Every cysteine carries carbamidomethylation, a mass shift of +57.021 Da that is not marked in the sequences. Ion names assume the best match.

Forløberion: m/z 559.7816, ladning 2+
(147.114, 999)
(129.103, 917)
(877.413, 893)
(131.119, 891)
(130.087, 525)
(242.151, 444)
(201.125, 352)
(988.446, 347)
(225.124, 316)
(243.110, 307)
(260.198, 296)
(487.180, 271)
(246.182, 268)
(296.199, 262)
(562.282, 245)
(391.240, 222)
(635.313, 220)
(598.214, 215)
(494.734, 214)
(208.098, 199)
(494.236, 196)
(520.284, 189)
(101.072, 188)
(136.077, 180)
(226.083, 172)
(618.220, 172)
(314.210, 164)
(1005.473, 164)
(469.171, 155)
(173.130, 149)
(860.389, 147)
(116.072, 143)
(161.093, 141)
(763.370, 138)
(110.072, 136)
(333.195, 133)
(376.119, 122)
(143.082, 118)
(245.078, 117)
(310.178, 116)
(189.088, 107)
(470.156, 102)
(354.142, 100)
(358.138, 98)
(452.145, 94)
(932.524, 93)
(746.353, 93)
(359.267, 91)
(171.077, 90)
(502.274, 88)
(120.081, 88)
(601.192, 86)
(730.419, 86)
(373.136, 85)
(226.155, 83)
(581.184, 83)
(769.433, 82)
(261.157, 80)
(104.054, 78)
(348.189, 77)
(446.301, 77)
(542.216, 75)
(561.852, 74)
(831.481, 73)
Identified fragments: [(147.114, "y1"), (260.198, "y2"), (391.240, "y3"), (520.284, "y4"), (635.313, "y5"), (763.370, "y6"), (877.413, "y7"), (1005.473, "y8"), (242.151, "b2"), (129.103, "y1-H2O"), (130.087, "y1-NH3"), (502.274, "y4-H2O"), (860.389, "y7-NH3"), (988.446, "y8-NH3"), (494.236, "y8-H2O++"), (225.124, "b2-NH3"), (358.138, "int(NQD)"), (373.136, "int(QDE)"), (376.119, "int(DEM)"), (487.180, "int(NQDE)"), (101.072, "imm(Q)"), (104.054, "imm(M)"), (494.734, "y8-H2O++ isotope")]
ID: IQNQDEMIK
Conf.: 99%
Monoisotopic mass: 1117.5438 Da
Error: +4.4 ppm
Explained intensity: 53%
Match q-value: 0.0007
Source protein: ADP/ATP translocase (PET9, Q5A516)
Observed mass: 1117.549 Da
Cleavage: one end was not made by the enzyme

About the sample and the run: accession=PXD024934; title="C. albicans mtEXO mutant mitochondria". The analysed material came from Candida albicans. Sample details: material: isolated mitochondria; extract: FASP trypsin digest. Proteolytic enzyme: trypsin. Precursors were fragmented using HCD; instrument: LTQ Orbitrap Elite.